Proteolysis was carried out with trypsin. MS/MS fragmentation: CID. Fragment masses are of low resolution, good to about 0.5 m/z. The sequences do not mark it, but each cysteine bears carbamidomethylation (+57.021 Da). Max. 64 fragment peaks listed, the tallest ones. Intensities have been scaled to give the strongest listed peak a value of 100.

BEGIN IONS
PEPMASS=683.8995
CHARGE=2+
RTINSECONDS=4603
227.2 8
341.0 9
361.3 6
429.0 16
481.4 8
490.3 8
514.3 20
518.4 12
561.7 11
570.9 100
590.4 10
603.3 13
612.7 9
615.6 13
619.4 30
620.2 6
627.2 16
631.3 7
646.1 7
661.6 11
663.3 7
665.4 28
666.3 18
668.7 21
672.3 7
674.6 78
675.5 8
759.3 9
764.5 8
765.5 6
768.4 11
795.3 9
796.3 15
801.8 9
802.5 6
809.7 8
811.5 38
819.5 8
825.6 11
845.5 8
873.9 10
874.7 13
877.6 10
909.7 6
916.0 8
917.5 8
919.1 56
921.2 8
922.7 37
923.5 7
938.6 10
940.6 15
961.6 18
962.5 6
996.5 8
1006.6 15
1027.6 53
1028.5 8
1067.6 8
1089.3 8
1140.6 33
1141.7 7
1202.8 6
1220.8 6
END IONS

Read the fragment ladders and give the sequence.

Precursor neutral mass is 1365.784 Da (m/z 683.8995, charge state 2+).

The y ladder begins at 19.018 (water plus a proton) and is read from the C-terminus:
y ion 361.3: +342.3 = maybe R + W; order not shown
y ion 490.3: +129.0 = E
y ion 603.3: +113.0 = L/I
y ion 674.6: +71.3 = A
y ion 811.5: +136.9 = H
y ion 940.6: +129.1 = E
y ion 1027.6: +87.0 = S
y ion 1140.6: +113.0 = L/I
From: last y ion; to: whole peptide (MH+); difference: 226.2 = maybe E + P, or L/I + L/I; order not shown

Beginning at a proton (1.007), read the b ions from the N-terminus:
b2 227.2: +226.2 = maybe E + P, or L/I + L/I; order not shown
b ion 764.5: +537.3 = an unassigned stretch
b ion 877.6: +113.1 = L/I
b ion 1006.6: +129.0 = E
b ion 1220.8: +214.2 = maybe D + V, or L/I + T; order not shown
Interval from the last b ion to the full peptide (MH+ less H2O): 128.0 = K/Q

Partial sequence: [226.2 Da]LSEHALE[214.2 Da](K/Q). Leu and Ile weigh the same, so both are written L.

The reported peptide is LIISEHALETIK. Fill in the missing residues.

LI accounts for the 226.2 gap (calc. 226.168).
TI accounts for the 214.2 gap (calc. 214.132).
Whole peptide: calculated 1365.787 Da, measured 1365.784.

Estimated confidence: 99%
Marked peaks: y10 2+ at 570.9; y6 at 674.6; y9 at 1027.6; y7 at 811.5; y10 at 1140.6; y9 2+ at 514.3; y8 at 940.6; b9 at 1006.6; y5 at 603.3; b8 at 877.6; b2 at 227.2; y4 at 490.3; y9 isotope at 1028.5; b7 at 764.5; y10 isotope at 1141.7; b11 at 1220.8; y3 at 361.3; b11-H2O at 1202.8